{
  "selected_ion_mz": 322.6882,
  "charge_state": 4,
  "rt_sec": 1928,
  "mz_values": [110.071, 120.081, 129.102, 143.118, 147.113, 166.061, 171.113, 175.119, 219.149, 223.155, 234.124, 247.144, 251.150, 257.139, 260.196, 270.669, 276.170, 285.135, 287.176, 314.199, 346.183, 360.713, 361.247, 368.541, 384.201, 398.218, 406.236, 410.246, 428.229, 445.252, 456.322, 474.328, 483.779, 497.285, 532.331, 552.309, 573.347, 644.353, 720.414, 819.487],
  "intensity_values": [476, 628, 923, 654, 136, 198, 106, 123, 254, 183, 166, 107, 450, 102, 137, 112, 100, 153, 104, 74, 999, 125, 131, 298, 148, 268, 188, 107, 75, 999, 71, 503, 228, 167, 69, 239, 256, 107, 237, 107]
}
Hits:
  ALHFVFKVGNR - near certain
Modified residues: none
Elemental formula: C61H94N18O13
Share of listed intensity explained: 68%
Protein: Glyoxalase domain-containing protein 4 (GLOD4, Q9HC38)
Residues: 6-16
Species: Homo sapiens
Precursor neutral mass: 1286.724 Da
Peak labels: 110.071 is imm H, 120.081 is imm F, 175.119 is y1, 219.149 is internal-FV-CO, 223.155 is internal-LH-CO, 247.144 is internal-FV, 251.150 is internal-LH, 257.139 is internal-HF-CO, 276.170 is internal-FK, 285.135 is internal-HF, 287.176 is y5^2+, 346.183 is y3, 360.713 is y6^2+, 368.541 is y9^3+, 384.201 is internal-HFV, 398.218 is internal-LHF, 406.236 is y10^3+, 410.246 is y7^2+, 428.229 is y4-NH3, 445.252 is y4, 483.779 is y8^2+, 497.285 is internal-LHFV, 552.309 is y9^2+, 573.347 is y5, 720.414 is y6, 819.487 is y7

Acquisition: The sample was taken from Homo sapiens. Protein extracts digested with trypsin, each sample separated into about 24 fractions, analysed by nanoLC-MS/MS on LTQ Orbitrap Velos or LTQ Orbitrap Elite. Peptides were produced with trypsin as the protease. Dissociation method: HCD.